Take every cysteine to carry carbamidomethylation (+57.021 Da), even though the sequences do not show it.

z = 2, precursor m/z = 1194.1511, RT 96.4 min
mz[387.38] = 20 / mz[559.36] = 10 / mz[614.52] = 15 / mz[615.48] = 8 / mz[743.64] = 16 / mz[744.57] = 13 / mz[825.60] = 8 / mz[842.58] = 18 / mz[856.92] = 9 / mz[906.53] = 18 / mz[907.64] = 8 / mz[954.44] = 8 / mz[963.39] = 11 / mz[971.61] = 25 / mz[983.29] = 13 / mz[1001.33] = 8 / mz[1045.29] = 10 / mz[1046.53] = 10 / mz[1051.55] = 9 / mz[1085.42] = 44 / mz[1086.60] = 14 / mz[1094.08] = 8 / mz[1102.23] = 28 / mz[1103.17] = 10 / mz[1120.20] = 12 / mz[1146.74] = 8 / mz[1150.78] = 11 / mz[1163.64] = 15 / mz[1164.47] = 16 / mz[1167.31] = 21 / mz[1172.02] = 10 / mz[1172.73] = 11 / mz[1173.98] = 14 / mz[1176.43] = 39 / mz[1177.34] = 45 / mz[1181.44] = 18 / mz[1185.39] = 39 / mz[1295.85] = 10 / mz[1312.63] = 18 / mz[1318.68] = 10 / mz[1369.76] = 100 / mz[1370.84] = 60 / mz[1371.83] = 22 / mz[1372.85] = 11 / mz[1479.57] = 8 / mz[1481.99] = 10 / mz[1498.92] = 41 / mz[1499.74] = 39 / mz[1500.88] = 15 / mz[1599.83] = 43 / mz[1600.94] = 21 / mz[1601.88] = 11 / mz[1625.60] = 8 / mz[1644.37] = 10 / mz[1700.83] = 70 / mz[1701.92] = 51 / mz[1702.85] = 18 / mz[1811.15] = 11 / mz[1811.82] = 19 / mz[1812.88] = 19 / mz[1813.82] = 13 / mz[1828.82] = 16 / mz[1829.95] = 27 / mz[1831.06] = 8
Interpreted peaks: y3 +LVR = 387.38, y5 +KV = 614.52, y6 +E = 743.64, y7 +V = 842.58, y8 +E = 971.61, y9 +N = 1085.42, y11 +NL = 1312.63, y12 +G = 1369.76, y13 +E = 1498.92, y14 +T = 1599.83, y15 +T = 1700.83, y16 +Q = 1828.82, y18++ +FI = 1045.29, y19++ +N = 1102.23, b5 = 559.36, y7-NH3 = 825.60, b9-NH3 or b18++ = 1001.33, precursor-H2O++ = 1185.39, y9 13C = 1086.60, y12 13C = 1370.84, y13 13C = 1499.74, y14 13C = 1600.94, y15 13C = 1701.92
Potential peptides:
1. AINFIQTTEGNLNEVEKVLVR	high, 99%
Chemical formula: C105H175N29O34; Mass error: +0.8 ppm; Protein: Flagellar filament 41 kDa core protein (fla, P11089); Position in protein: 69-89; Taxon: Borreliella burgdorferi; Measured neutral mass: 2386.288 Da; Order taken from the database: A1-I2, F4-I5, N11-L12, K17-V18, L19-R21

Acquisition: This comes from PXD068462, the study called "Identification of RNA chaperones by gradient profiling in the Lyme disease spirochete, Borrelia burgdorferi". In terms of species, the sample is from Borreliella burgdorferi. Experimental condition: run type: fraction series; strain: B31-5A4; material: cell lysate; medium: BSK-II medium; extract: glycerol gradient 10-40% fraction; fraction: fraction 4. Peptides were produced with trypsin as the protease. The peptide ions were fragmented by CID; the mass spectrometer was LTQ Orbitrap Velos. Fragment m/z values are accurate only to about 0.5.